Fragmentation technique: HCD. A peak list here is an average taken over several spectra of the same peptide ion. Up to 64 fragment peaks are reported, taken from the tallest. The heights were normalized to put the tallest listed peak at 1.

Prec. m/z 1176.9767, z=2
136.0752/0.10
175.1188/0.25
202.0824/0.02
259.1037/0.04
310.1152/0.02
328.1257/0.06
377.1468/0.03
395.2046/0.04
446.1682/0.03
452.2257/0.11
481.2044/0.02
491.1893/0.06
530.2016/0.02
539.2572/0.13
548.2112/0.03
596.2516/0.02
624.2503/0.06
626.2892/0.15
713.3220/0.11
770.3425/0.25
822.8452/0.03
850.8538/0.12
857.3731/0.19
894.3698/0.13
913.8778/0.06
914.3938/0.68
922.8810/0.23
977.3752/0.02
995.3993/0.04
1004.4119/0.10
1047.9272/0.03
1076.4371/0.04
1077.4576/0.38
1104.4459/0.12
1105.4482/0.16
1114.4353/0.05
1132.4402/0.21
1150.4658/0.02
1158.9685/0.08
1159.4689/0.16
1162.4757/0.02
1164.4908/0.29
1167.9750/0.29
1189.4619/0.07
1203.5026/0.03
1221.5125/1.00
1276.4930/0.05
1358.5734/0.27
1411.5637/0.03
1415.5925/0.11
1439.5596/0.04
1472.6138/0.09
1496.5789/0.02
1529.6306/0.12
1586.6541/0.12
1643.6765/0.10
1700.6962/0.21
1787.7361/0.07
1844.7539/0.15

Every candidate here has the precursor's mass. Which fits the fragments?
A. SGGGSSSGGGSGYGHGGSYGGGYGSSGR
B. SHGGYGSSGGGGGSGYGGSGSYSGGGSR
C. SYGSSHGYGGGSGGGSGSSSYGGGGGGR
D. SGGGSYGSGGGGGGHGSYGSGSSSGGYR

D = SGGGSYGSGGGGGGHGSYGSGSSSGGYR. Totals of matched b and y ions: 8 for A, 6 for B, 3 for C and 34 for D.

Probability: 99%
Assignments: 136.0752 is Y immonium; 175.1188 is y1; 202.0824 is b3; 259.1037 is b4; 328.1257 is b5-H2O; 395.2046 is y3; 452.2257 is y4; 491.1893 is b6-H2O; 539.2572 is y5; 548.2112 is b7-H2O; 626.2892 is y6; 713.3220 is y7; 770.3425 is y8; 850.8538 is y20^2; 857.3731 is y9; 894.3698 is y21^2; 913.8778 is y22-H2O^2; 914.3938 is y10; 922.8810 is y22^2; 977.3752 is b14-H2O; 1004.4119 is y23^2; 1047.9272 is y24^2; 1076.4371 is y25^2; 1077.4576 is y11; 1104.4459 is a15; 1105.4482 is a15 13C; 1114.4353 is b15-H2O; 1132.4402 is b15; 1164.4908 is y12; 1167.9750 is parent-H2O^2; 1189.4619 is b16; 1203.5026 is y13-H2O; 1221.5125 is y13; 1276.4930 is b17; 1358.5734 is y14; 1411.5637 is a18; 1415.5925 is y15; 1439.5596 is b18; 1472.6138 is y16; 1496.5789 is b19; 1529.6306 is y17; 1586.6541 is y18; 1643.6765 is y19; 1700.6962 is y20; 1787.7361 is y21; 1844.7539 is y22